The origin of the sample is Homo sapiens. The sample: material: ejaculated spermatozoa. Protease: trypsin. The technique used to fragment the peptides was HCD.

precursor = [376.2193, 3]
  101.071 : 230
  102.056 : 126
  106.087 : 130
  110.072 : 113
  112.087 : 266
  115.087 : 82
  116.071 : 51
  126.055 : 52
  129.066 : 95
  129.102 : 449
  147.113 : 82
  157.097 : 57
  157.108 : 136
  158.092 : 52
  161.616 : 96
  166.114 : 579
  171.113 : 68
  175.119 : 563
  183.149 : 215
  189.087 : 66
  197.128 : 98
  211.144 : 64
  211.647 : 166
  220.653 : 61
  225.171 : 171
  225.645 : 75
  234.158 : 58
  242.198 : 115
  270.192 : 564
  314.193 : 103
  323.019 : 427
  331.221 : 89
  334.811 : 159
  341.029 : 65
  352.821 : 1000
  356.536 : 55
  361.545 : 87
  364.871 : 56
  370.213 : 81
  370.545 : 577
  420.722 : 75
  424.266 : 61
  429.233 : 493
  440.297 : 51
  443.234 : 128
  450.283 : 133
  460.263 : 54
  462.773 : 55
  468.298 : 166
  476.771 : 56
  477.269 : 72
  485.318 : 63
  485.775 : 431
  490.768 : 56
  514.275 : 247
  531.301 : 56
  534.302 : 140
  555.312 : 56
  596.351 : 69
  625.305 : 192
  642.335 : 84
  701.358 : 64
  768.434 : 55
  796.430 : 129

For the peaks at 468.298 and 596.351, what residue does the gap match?
The gap equals 128.053 and corresponds to glutamine (Q), which has a residue mass of 128.059.

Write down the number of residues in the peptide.
Peptide length = 9 residues.

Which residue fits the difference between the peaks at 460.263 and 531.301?
The gap equals 71.038 and corresponds to alanine (A), which has a residue mass of 71.037.

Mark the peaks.
imm Q 101.07
imm E 102.06
imm R-NH3 112.09
y1-H2O 157.11
y1-NH3 158.09
y2++ 166.11
y1 175.12
LP-CO internal 183.15
LP internal 211.14
b4-H2O++ 225.65
a2 242.20
b2 270.19
y2-NH3 314.19
y2 331.22
precursor-H2O+++ 370.21
precursor-NH3+++ 370.55
y7-NH3++ 420.72
y7++ 429.23
a4 440.30
y3-NH3 443.23
b4-H2O 450.28
y3 460.26
b4 468.30
b8++ 476.77
y8++ 485.78
y4-NH3 514.28
y4 531.30
b5 596.35
y5-NH3 642.34
a7 768.43
b7 796.43

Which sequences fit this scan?
RLPTQAERR [firm]